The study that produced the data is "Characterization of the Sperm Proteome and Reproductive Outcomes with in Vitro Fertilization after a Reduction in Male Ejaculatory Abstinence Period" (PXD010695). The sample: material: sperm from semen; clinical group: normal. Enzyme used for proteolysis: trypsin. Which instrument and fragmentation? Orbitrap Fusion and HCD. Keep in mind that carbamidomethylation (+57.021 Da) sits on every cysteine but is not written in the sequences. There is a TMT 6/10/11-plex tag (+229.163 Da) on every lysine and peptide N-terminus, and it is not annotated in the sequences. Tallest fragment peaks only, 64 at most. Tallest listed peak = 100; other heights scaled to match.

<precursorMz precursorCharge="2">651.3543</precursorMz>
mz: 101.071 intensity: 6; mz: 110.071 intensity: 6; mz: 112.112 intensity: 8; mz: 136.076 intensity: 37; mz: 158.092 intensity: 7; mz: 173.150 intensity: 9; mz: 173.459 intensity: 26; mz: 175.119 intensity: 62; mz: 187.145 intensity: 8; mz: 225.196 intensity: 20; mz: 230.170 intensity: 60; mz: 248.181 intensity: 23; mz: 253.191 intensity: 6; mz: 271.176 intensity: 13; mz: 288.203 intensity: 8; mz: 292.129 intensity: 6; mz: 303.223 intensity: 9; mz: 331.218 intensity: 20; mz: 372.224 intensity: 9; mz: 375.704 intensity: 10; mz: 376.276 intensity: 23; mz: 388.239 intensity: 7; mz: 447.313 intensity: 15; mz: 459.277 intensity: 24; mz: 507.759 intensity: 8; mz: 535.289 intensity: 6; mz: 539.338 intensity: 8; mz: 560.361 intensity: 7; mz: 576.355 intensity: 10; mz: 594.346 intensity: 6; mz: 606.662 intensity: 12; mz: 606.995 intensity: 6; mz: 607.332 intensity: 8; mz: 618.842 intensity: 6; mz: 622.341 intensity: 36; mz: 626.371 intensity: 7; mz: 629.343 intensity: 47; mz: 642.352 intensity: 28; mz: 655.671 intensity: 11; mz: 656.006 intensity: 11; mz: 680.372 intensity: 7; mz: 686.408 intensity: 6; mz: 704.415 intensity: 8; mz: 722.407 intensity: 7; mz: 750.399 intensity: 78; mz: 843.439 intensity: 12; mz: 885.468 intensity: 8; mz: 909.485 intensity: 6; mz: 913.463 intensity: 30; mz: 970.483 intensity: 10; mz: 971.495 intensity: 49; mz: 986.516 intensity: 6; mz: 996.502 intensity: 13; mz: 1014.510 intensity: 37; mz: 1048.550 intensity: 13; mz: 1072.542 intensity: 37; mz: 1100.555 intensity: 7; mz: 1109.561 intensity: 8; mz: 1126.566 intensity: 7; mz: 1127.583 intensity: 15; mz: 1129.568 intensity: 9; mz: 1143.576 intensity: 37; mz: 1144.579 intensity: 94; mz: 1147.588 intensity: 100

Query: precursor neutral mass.
It comes to 1300.694 Da, via (m/z − 1.00728) × 2.

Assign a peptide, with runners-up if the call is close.
TGAYQYTIR [99%]

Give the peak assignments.
750.399 [b_5]; 175.119 [y_1]; 230.170 [intact tag]; 971.495 [y_8]; 136.076 [imm. Y]; 1014.510 [b_7]; 622.341 [b_4]; 913.463 [b_6]; 642.352 [precursor-H2O++]; 459.277 [b_3]; 331.218 [b_1]; 271.176 [y_2-NH3]; 996.502 [b_7-H2O]; 843.439 [y_6]; 303.223 [a_1]; 372.224 [y_3-NH3]; 288.203 [y_2]; 885.468 [a_6]; 722.407 [a_5]; 388.239 [b_2]; 680.372 [y_5]; 158.092 [y_1-NH3]; 292.129 [YQ internal]; 594.346 [a_4]; 986.516 [a_7]; 535.289 [y_4-NH3]; 101.071 [imm. Q]

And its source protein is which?
Nuclear pore membrane glycoprotein 210 (NUP210, Q8TEM1), residues 469 to 477.

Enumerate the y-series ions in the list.
y1, y2, y5, y6 and y8.

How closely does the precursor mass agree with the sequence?
From the calculated m/z, 651.3562, an error of -2.9 ppm follows.

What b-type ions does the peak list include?
b1, b2, b3, b4, b5, b6 and b7.